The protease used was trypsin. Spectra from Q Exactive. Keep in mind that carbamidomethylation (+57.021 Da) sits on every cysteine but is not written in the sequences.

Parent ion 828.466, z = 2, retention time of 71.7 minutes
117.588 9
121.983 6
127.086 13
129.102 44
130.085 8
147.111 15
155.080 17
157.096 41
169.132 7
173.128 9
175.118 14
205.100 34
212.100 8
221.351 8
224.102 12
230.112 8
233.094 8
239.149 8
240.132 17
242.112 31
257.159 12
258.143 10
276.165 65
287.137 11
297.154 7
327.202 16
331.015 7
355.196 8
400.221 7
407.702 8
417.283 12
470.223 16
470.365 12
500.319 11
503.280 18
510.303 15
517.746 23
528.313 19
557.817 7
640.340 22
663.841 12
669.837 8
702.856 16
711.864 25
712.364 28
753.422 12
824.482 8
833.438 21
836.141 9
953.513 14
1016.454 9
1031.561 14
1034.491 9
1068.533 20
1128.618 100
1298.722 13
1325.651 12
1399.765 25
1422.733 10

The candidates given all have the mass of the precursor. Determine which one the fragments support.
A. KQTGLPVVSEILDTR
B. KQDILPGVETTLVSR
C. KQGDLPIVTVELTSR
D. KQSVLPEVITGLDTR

A, that is, KQTGLPVVSEILDTR.

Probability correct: 0.99
Labelled peaks: 175.118 is y1, 276.165 is y2, 833.438 is y7, 1031.561 is y9, 1128.618 is y10, 1298.722 is y12, 1399.765 is y13, 257.159 is b2, 528.313 is b5, 239.149 is b2-H2O, 240.132 is b2-NH3, 510.303 is b5-H2O, 500.319 is a5